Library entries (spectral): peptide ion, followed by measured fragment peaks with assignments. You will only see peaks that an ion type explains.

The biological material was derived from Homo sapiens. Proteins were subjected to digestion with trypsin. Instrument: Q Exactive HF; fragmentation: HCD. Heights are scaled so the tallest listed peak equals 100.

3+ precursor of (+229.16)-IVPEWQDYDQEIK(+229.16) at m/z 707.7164
136.0757	57% Imm-Y
159.0917	70% Imm-W
227.1026	13% internal PE
230.1702	70% whole tag
244.0928	16% internal QD
315.2592	24% a(1)
343.2541	71% b(1)
376.2756	92% y(1)
414.3275	11% a(2)
442.3225	100% b(2)
489.3597	57% y(2)
618.4026	23% y(3)
640.4230	18% a(4)
668.4179	80% b(4)
729.4337	16% y(4)-NH3
746.4603	12% y(4)
826.4977	8% a(5)
854.4966	12% b(5)
861.4880	13% y(5)
1097.5825	11% b(7)
How sure: high

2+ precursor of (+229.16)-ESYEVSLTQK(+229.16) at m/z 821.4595
136.0757	20% Imm-Y
230.1701	100% whole tag
331.2173	21% a(1)
359.2124	34% b(1)
376.2753	36% y(1)
418.2498	9% a(2)
446.2445	28% b(2)
504.3342	19% y(2)
581.3135	18% a(3)
605.3819	26% y(3)
609.3077	24% b(3)
710.3553	21% a(4)
718.4650	12% y(4)
738.3504	74% b(4)
805.4976	24% y(5)
809.4239	8% a(5)
837.4187	32% b(5)
904.5666	12% y(6)
906.4401	15% b(6)-H2O
924.4507	29% b(6)
1019.5231	9% b(7)-H2O
How sure: high

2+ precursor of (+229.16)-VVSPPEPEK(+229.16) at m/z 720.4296
227.1025	7% internal PE
230.1702	100% whole tag
301.2434	42% a(1)
324.1552	10% internal PPE
329.2383	71% b(1)
376.2756	33% y(1)
400.3120	9% a(2)
428.3069	41% b(2)
463.2632	7% y(6)++
487.3441	10% a(3)
497.3283	9% b(3)-H2O
505.3179	4% y(2)
515.3390	39% b(3)
550.2508	4% internal PPEPE
602.3710	89% y(3)
713.4031	6% y(4)-H2O
731.4135	8% y(4)
810.4916	4% a(6)
828.4661	26% y(5)
838.4871	7% b(6)
925.5190	54% y(6)
1012.5518	13% y(7)
1111.6190	5% y(8)
How sure: high

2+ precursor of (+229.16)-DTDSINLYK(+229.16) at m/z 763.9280
136.0757	8% Imm-Y
228.1342	4% internal IN
230.1703	100% whole tag
345.1970	33% b(1)
376.2757	44% y(1)
418.2497	10% a(2)
446.2449	9% b(2)
539.3392	36% y(2)
543.2610	4% b(3)-H2O
561.2720	80% b(3)
620.3086	9% a(4)
630.2932	12% b(4)-H2O
648.3038	45% b(4)
652.4231	15% y(3)
733.3926	20% a(5)
743.3774	7% b(5)-H2O
749.4398	5% y(4)-NH3
761.3879	23% b(5)
766.4661	21% y(4)
847.4353	9% a(6)
875.4308	59% b(6)
879.5501	5% y(5)
960.5208	9% a(7)
966.5825	19% y(6)
988.5150	23% b(7)
1081.6106	4% y(7)
1151.5795	7% b(8)
1182.6576	7% y(8)
How sure: high

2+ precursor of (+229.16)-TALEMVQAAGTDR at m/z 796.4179
158.0924	15% y(1)-NH3
175.1190	86% y(1)
230.1702	100% whole tag
273.1193	10% y(2)-NH3
303.2227	20% a(1)
331.2175	36% b(1)
374.2601	12% a(2)
402.2549	40% b(2)
515.3389	27% b(3)
590.2896	9% y(6)
644.3817	72% b(4)
775.4221	63% b(5)
817.4149	12% y(8)
874.4898	26% b(6)
948.4565	24% y(9)
1002.5483	15% b(7)
1077.4976	18% y(10)
1190.5839	14% y(11)
1261.6210	17% y(12)
How sure: high

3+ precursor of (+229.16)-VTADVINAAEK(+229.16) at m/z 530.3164
115.0869	1% internal AA-CO
143.0816	1% internal AA
158.0925	5% internal NA-CO
186.0874	4% internal NA
228.1343	4% internal IN
230.1703	18% whole tag
301.2436	3% a(1)
329.2384	8% b(1)
376.2756	21% y(1)
430.2863	5% b(2)
487.3078	5% y(2)-H2O
501.3235	5% b(3)
505.3183	25% y(2)
576.3557	20% y(3)
616.3504	100% b(4)
647.3926	8% y(4)
687.4236	5% a(5)
715.4188	42% b(5)
744.4090	3% y(5)-NH3
761.4357	7% y(5)
828.5026	6% b(6)
How sure: high